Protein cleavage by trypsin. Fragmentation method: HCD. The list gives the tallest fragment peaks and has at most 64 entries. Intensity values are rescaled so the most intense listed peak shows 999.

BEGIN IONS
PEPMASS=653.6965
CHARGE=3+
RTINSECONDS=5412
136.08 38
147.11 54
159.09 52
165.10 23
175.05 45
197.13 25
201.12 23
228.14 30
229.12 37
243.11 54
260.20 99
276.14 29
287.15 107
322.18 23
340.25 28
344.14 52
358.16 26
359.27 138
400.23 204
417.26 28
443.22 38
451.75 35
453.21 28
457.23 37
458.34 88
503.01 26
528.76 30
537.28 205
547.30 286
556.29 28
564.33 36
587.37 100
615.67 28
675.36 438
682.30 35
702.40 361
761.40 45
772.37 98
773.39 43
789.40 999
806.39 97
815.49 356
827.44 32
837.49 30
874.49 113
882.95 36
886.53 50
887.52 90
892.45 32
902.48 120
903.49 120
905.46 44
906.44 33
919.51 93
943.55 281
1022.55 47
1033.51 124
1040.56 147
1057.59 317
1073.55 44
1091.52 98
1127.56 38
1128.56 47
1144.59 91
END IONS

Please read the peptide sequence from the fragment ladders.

Given a precursor m/z of 653.6965 and a charge of 3+, the neutral mass equals 1958.068 Da.

Reading from the C-terminal end, the y series starts at water plus a proton (19.018):
y1 147.11: +128.09 = K
y2 260.20: +113.09 = L/I
y3 359.27: +99.07 = V
y4 458.34: +99.07 = V
y5 587.37: +129.03 = E
y6 702.40: +115.03 = D
y7 815.49: +113.09 = L/I
y8 886.53: +71.04 = A
y9 943.55: +57.02 = G
y10 1057.59: +114.04 = N
From: last y ion; to: whole peptide (MH+); difference: 901.48 = a gap, left open

The b ions, taken from the N-terminus, build up from a proton (1.007):
b? 287.15: +286.14 = a gap, left open
b? 400.23: +113.08 = L/I
b? 547.30: +147.07 = F
b? 675.36: +128.06 = Q
b? 789.40: +114.04 = N
b? 902.48: +113.08 = L/I
b? 1073.55: +171.07 = possibly G + N
b? 1144.59: +71.04 = A

These singly charged ions give only part of the sequence: <gap 286.14>LFQNLNGALDEVVLK. L is written for L/I.

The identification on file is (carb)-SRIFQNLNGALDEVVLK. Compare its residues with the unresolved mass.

286.14 = (carb)-SR (calculated 286.139)
The whole peptide comes to 1958.059 Da, against 1958.068 measured.

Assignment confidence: 99%
Fragment ions:
m/z 147.11: y1
m/z 201.12: internal-LD-CO
m/z 228.14: internal-NL
m/z 229.12: internal-LD
m/z 243.11: internal-QN
m/z 260.20: y2
m/z 276.14: internal-FQ
m/z 287.15: b2
m/z 344.14: internal-DEV
m/z 358.16: internal-LDE
m/z 359.27: y3
m/z 400.23: b3
m/z 443.22: internal-DEVV
m/z 451.75: b7(2+)
m/z 457.23: internal-LDEV
m/z 458.34: y4
m/z 528.76: b9-NH3(2+)
m/z 537.28: b9(2+)
m/z 547.30: b4
m/z 587.37: y5
m/z 675.36: b5
m/z 702.40: y6
m/z 761.40: a6
m/z 772.37: b6-NH3
m/z 789.40: b6
m/z 815.49: y7
m/z 874.49: a7
m/z 886.53: y8
m/z 902.48: b7
m/z 903.49: b7 isotope
m/z 943.55: y9
m/z 1040.56: y10-NH3
m/z 1057.59: y10
m/z 1073.55: b9
m/z 1127.56: b10-NH3
m/z 1128.56: b10-NH3 isotope
m/z 1144.59: b10